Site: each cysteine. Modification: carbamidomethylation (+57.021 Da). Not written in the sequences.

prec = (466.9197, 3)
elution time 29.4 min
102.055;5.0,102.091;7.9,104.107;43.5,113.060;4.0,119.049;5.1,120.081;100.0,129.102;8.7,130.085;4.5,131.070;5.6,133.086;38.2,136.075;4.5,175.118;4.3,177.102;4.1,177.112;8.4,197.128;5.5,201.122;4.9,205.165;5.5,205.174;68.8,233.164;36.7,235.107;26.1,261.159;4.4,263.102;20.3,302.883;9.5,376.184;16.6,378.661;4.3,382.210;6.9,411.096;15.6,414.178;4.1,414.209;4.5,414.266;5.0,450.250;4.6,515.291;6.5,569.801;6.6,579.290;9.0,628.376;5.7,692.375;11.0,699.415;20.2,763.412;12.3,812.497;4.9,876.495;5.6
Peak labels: 102.055 is immonium E, 120.081 is immonium F, 129.102 is y1-H2O, 130.085 is y1-NH3, 233.164 is a2, 261.159 is b2, 376.184 is b3, 382.210 is y6^2+, 450.250 is y3, 515.291 is y4-CH4SO, 569.801 is y9^2+, 579.290 is y4, 628.376 is y5-CH4SO, 692.375 is y5, 699.415 is y6-CH4SO, 763.412 is y6, 812.497 is y7-CH4SO, 876.495 is y7
Ranking:
* FIDFLAIEM(ox)RK 99%
Modified residues: oxidation on M9 | Formula: C65H103N15O17S | Monoisotopic mass: 1397.7377 Da | Precursor error: -0.3 ppm | Cleavages seen: 7 of 10 | Protein match: Laminin subunit alpha-2 (Lama2, Q60675) | Protein positions: 2187-2197 | Observed mass: 1397.737 Da | Stretches of unproven order: F1-I2, M9-K11

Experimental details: The sample is from Mus musculus. Heart lysates in RIPA buffer immunoprecipitated with anti-DBT, anti-MCCA or IgG on protein G beads; tryptic peptides analysed label-free by nanoLC C18 on Q Exactive HF, positive ESI, data-dependent acquisition. Recorded for this sample: treatment: anti-MCCA antibody pull-down. Proteins were cut into peptides with trypsin. Fragmentation method: HCD.